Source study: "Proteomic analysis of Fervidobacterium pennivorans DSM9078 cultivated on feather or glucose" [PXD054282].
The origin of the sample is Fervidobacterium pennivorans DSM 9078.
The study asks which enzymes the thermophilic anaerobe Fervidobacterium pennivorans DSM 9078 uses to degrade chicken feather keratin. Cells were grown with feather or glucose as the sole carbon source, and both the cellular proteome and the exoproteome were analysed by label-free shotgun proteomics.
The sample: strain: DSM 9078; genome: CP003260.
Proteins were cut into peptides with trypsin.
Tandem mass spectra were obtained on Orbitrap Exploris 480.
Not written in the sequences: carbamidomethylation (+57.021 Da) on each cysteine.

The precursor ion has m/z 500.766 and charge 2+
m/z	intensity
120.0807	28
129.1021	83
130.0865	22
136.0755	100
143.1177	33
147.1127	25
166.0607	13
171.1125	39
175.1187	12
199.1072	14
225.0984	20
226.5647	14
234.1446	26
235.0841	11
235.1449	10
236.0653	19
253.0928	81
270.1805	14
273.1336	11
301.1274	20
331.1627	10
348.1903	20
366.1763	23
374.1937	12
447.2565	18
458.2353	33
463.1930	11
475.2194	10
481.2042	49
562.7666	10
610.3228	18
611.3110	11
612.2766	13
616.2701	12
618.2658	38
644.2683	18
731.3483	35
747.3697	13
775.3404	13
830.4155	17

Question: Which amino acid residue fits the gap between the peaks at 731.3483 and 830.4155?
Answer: The two peaks differ by 99.0672; this matches valine (V), residue mass 99.0684.

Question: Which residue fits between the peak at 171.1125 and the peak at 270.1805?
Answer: Measured gap 99.0680 versus residue mass 99.0684: a match to valine (V).

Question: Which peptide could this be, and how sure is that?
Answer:
1. GIVLCPEGR | 99%

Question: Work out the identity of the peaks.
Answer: 143.1177: a2, 171.1125: b2, 175.1187: y1, 270.1805: b3, 366.1763: y6 2+, 458.2353: y4, 618.2658: y5, 731.3483: y6, 830.4155: y7

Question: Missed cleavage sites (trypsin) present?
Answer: Missed cleavages: none.

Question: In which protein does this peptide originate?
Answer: Amino acid/amide ABC transporter ATP-binding protein 2, HAAT family (Ferpe_0631, H9UB67), residues 87 to 95.

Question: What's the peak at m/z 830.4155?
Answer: The signal at m/z 830.4155 corresponds to y7, namely the last 7 residues (VLCPEGR), charge 1+.